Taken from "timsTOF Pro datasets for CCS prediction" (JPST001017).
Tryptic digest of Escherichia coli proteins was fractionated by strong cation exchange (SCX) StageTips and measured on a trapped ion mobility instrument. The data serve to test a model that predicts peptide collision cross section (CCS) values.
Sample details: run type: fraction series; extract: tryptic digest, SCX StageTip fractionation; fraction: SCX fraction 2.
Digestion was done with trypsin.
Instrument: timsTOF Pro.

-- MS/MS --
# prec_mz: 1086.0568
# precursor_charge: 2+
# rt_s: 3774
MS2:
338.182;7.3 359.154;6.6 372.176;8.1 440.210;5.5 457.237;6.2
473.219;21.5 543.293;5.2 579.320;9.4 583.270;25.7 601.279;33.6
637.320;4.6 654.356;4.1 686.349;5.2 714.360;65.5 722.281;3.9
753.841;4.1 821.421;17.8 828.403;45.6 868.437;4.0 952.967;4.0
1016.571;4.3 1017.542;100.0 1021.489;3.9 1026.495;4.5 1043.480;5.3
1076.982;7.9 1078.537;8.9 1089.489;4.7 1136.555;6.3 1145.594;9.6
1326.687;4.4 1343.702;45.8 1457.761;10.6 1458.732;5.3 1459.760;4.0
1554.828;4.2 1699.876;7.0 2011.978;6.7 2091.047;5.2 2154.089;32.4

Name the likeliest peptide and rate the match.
{"[+42.0106]-TVETQLNPTQPVNQQIYR": "99%"}

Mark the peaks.
338.182 y2 +YR; 579.320 y4 +QI; 821.421 y6 +NQ; 1017.542 y8 +PV; 1145.594 y9 +Q; 1343.702 y11 +PT; 1457.761 y12 +N; 372.176 b3 +[+42.0106]-TVE; 473.219 b4 +T; 601.279 b5 +Q; 714.360 b6 +L; 828.403 b7 +N; 1026.495 b9 +PT; 1326.687 y11-NH3; 583.270 b5-H2O; 1136.555 b10-H2O; 359.154 int(ETQ); 457.237 int(TQLN)

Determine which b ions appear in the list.
b3, b4, b5, b6, b7 and b9.

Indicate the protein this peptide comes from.
Uncharacterized HTH-type transcriptional regulator YdfH (ydfH, P0ACM3), residues 2 to 19.

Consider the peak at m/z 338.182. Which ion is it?
The signal at m/z 338.182 corresponds to y2, namely the last 2 residues (YR), charge 1+.